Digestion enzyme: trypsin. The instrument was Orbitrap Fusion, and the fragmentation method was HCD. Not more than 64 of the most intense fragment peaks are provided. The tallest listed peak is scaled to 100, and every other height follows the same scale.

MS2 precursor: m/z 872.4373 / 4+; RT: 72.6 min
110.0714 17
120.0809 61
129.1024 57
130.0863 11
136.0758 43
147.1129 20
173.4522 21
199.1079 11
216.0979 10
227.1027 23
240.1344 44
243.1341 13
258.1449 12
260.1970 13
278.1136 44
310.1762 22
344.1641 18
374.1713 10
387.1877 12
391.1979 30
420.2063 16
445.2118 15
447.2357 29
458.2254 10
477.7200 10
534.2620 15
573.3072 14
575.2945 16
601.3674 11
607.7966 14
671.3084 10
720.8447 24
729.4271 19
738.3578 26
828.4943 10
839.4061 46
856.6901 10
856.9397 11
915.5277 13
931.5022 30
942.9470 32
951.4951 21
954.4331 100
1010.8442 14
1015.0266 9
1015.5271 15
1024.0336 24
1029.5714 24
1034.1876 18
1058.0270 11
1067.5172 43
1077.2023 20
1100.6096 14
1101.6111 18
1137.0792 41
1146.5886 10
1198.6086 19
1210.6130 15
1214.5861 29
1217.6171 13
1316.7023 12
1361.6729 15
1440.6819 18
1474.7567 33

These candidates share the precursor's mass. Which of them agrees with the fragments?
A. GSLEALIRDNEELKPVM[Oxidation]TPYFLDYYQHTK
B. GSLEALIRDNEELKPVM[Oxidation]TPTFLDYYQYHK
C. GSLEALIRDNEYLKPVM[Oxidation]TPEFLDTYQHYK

The answer is C. Match counts for b and y ions: 17 for A, 10 for B and 27 for C.

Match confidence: 99%
Peak labels: y1 (147.11), y2 (310.18), y3 (447.24), y4 (575.29), y5 (738.36), y6 (839.41), y6²⁺ (420.21), y7 (954.43), y7²⁺ (477.72), y8 (1067.52), y8²⁺ (534.26), y9 (1214.59), y9²⁺ (607.80), y11 (1440.68), y11²⁺ (720.84), y15²⁺ (942.95), y25³⁺ (1034.19), y26³⁺ (1077.20), b3 (258.14), b4 (387.19), b5 (458.23), b11 (1198.61), b12 (1361.67), b13 (1474.76), b18²⁺ (1024.03), b20²⁺ (1137.08), b21²⁺ (1210.61), y1-H2O (129.10), y1-NH3 (130.09), b3-H2O (240.13), b18-H2O²⁺ (1015.03), b18-NH3²⁺ (1015.53), int TP (199.11), int PE (227.10), int LE (243.13), int PVM[Oxidation] (344.16), int PEF (374.17), int PVM[Oxidation]T (445.21), int PVM[Oxidation]TPE (671.31), imm. H (110.07), imm. F (120.08), imm. Y (136.08)